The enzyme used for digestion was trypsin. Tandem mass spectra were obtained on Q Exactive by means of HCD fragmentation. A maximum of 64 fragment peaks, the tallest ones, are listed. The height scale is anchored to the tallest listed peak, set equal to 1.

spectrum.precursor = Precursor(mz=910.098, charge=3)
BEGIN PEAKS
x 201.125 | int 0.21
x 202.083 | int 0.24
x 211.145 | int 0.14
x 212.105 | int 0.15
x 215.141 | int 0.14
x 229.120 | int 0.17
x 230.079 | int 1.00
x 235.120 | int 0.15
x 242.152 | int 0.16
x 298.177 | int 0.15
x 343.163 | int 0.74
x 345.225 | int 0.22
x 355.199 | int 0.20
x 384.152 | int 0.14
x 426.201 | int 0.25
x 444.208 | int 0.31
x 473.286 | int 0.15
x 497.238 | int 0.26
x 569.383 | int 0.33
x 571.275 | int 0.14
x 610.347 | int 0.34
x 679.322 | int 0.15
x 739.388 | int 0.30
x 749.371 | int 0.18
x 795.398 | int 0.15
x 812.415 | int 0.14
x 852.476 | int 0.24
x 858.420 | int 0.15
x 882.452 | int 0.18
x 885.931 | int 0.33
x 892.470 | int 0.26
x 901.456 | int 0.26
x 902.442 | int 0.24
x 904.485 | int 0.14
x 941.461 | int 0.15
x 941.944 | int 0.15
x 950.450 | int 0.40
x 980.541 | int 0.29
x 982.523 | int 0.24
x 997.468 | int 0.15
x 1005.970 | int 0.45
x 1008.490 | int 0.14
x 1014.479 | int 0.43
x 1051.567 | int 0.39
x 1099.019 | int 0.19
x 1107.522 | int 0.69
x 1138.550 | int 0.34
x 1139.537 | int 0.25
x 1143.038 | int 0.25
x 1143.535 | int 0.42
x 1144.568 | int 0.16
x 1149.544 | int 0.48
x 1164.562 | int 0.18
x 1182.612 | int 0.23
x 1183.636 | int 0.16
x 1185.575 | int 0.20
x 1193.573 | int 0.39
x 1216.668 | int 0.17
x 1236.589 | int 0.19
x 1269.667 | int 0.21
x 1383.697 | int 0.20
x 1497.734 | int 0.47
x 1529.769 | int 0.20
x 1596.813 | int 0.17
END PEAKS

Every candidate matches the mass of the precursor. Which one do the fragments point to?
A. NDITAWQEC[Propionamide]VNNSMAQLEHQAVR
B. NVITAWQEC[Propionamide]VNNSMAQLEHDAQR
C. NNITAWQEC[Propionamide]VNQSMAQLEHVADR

A.

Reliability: very likely
Fragment annotation: 201.125 (int. DI-CO) | 202.083 (a2) | 215.141 (int. IT) | 229.120 (int. DI) | 230.079 (b2) | 242.152 (int. QL) | 343.163 (b3) | 345.225 (y3) | 426.201 (b4-H2O) | 444.208 (b4) | 473.286 (y4) | 497.238 (b5-H2O) | 610.347 (y5) | 739.388 (y6) | 749.371 (y13^2) | 852.476 (y7) | 885.931 (y15^2) | 941.944 (y16-NH3^2) | 950.450 (y16^2) | 980.541 (y8) | 1005.970 (y17-NH3^2) | 1014.479 (y17^2) | 1051.567 (y9) | 1099.019 (y18-NH3^2) | 1107.522 (y18^2) | 1143.038 (y19^2) | 1143.535 (y19^2 13C) | 1182.612 (y10) | 1193.573 (y20^2) | 1383.697 (y12) | 1497.734 (y13) | 1596.813 (y14)